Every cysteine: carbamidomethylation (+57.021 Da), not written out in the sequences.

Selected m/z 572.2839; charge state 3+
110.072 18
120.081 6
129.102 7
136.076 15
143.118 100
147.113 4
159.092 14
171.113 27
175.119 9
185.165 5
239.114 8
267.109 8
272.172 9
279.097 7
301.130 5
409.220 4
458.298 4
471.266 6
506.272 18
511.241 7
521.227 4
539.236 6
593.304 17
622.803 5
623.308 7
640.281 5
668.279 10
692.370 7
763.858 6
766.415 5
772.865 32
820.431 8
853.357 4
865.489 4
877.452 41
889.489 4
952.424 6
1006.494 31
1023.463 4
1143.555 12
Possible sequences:
1) AVGGWTHEGGAVSPFSR (confidence 99%)
Mods: none
Error: +4.4 ppm
Share of listed intensity explained: 79%
Bonds covered: 12 of 16
Measured neutral mass: 1713.830 Da
Stretches of unproven order: A1-V2, G3-W5, F15-S16
Identified fragments:
110.072 18 immonium H
120.081 6 immonium F
129.102 7 ?
136.076 15 ?
143.118 100 a2
147.113 4 ?
159.092 14 immonium W
171.113 27 b2
175.119 9 y1
185.165 5 ?
239.114 8 internal TH
267.109 8 internal HE
272.172 9 ?
279.097 7 ?
301.130 5 internal GGW
409.220 4 y3
458.298 4 ?
471.266 6 ?
506.272 18 y4
511.241 7 ?
521.227 4 ?
539.236 6 ?
593.304 17 y5
622.803 5 y12^2
623.308 7 y12^2 isotope
640.281 5 ?
668.279 10 ?
692.370 7 y6
763.858 6 y15-18^2
766.415 5 ?
772.865 32 y15^2
820.431 8 y8
853.357 4 ?
865.489 4 ?
877.452 41 y9
889.489 4 ?
952.424 6 b10
1006.494 31 y10
1023.463 4 b11
1143.555 12 y11

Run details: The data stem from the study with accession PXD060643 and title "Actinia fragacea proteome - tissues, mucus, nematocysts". The sample was sourced from Actinia fragacea. Experimental condition: extract: SDT buffer protein extract, trypsin digest. For digestion, trypsin was used. These are HCD spectra acquired on Q Exactive HF.